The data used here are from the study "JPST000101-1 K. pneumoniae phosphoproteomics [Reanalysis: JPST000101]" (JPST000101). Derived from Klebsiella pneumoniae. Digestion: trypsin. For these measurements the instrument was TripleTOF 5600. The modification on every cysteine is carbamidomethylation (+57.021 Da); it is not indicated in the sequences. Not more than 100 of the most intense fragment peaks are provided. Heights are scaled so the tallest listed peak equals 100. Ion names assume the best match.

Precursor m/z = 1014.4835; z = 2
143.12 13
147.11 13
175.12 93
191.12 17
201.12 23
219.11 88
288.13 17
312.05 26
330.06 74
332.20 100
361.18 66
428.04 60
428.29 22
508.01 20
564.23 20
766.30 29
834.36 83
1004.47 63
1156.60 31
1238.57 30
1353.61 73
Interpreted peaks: 175.12 y1 +R; 361.18 y3 +AD; 834.36 y8; 1004.47 y10 +GI; 1238.57 y12 +SF; 1353.61 y13 +D; 219.11 b2 +AF; 332.20 b3 +I; 191.12 a2
Candidates:
  AFIMVLDSFGIGATEDADR (confidence 0.90)
Formula: C89H138N22O30S
Mass error: -7.2 ppm
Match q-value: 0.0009
Stretches of unproven order: A1-F2, M4-L6, S8-F9, G10-I11, G12-D16, A17-D18